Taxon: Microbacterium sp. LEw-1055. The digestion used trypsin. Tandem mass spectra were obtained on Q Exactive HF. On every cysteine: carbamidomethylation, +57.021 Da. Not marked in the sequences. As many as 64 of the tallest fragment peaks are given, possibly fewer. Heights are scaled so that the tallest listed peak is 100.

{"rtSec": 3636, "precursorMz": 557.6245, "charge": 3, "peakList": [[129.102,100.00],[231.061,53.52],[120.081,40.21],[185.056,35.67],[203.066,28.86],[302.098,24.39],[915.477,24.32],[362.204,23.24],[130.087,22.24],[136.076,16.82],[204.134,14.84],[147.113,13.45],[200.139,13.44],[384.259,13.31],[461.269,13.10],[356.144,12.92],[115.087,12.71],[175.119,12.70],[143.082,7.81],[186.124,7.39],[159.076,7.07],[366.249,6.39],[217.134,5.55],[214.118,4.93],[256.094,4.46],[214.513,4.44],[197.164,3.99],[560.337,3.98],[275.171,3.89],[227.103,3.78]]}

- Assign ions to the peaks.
  147.113 y1, 204.134 y2, 275.171 y3, 362.204 y4, 461.269 y5, 560.337 y6, 915.477 y9, 231.061 b2, 302.098 b3, 129.102 y1-H2O, 130.087 y1-NH3, 186.124 y2-H2O, 203.066 a2, 115.087 internal AA-CO, 143.082 internal AA, 159.076 internal SA, 200.139 internal AK, 214.118 internal AAA, 227.103 internal PE, 356.144 internal PEE, 384.259 internal AAKL

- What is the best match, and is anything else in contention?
  DDAAAAKLPEEVVSAGK (very strong, 99%)